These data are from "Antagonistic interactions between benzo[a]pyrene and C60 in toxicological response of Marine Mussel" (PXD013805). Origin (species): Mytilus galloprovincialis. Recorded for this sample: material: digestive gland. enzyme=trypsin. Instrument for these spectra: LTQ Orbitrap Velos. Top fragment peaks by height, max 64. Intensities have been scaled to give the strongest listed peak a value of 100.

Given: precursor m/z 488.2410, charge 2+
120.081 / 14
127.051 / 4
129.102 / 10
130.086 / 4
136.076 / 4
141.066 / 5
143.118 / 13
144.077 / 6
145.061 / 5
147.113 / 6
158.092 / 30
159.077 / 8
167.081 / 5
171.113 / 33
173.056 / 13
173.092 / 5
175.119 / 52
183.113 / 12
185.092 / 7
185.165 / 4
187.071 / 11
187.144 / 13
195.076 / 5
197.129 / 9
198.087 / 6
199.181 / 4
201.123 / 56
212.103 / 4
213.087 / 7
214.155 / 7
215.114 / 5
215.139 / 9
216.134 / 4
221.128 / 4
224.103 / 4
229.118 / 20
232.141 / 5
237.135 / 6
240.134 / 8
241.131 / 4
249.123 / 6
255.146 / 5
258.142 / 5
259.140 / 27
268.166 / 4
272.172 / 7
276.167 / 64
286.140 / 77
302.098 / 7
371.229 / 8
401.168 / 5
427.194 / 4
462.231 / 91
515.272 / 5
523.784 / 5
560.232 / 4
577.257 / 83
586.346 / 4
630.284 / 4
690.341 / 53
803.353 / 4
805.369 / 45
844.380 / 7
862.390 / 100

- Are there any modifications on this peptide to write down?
  No, there is none to report.

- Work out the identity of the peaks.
  y1	175.119
y2	276.167
y4	462.231
y5	577.257
y6	690.341
y7	805.369
y8	862.390
b2	171.113
b3	286.140
y1-NH3	158.092
y2-NH3	259.140
y5-NH3	560.232
y8-H2O	844.380
a2	143.118
a3	258.142
int(GD-CO)	145.061
int(GE-CO)	159.077
int(GD)	173.056
int(GE)	187.071
int(DL-CO)	201.123
int(DL)	229.118
int(DGE)	302.098
int(GDLD)	401.168

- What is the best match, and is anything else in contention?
  LGDLDGETR
Probability correct: 99%

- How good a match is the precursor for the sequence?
  The mass error is +0.6 ppm, as the calculated m/z is 488.2407.

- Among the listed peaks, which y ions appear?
  y1, y2, y4, y5, y6, y7 and y8.

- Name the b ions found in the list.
  b2 and b3.